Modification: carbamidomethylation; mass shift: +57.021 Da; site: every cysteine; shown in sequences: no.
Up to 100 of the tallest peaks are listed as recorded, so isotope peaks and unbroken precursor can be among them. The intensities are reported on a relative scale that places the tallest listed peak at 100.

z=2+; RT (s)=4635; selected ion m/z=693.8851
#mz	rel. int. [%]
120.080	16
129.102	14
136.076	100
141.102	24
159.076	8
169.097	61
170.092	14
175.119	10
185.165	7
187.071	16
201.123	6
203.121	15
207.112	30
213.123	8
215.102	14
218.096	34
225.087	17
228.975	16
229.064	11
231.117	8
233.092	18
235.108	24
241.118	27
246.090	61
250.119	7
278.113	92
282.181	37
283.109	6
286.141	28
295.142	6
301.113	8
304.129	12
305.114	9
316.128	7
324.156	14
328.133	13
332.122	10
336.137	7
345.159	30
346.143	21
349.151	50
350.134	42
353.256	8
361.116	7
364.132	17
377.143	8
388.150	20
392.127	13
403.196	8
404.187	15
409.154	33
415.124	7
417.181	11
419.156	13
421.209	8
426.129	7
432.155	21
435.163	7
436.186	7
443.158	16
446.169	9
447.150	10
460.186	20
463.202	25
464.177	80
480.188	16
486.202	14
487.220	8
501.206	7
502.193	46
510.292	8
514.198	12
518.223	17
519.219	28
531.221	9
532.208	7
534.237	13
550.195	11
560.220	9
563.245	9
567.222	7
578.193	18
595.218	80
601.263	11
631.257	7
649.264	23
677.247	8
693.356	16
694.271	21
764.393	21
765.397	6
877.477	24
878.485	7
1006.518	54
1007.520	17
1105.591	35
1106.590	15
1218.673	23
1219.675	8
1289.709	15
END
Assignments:
* 175.119 = y(1)
* 764.393 = y(6)
* 877.477 = y(7)
* 1006.518 = y(8)
* 1105.591 = y(9)
* 1218.673 = y(10)
* 1289.709 = y(11)
* 169.097 = b(2)
* 282.181 = b(3)
* 510.292 = b(5)
* 141.102 = a(2)
* 120.080 = imm(F)
* 765.397 = y(6) iso1
* 878.485 = y(7) iso1
* 1007.520 = y(8) iso1
* 1106.590 = y(9) iso1
* 1219.675 = y(10) iso1
Interpretation: PALVEIAEELFR [0.99]
PTMs: none
Calculated monoisotopic mass: 1385.7555 Da
Backbone bonds with an ion: 7 of 11
Residues whose order the peaks leave open: A7-F11

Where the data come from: Proteins were proteolysed with trypsin. Acquisition details: instrument Orbitrap Exploris 480, fragmentation HCD.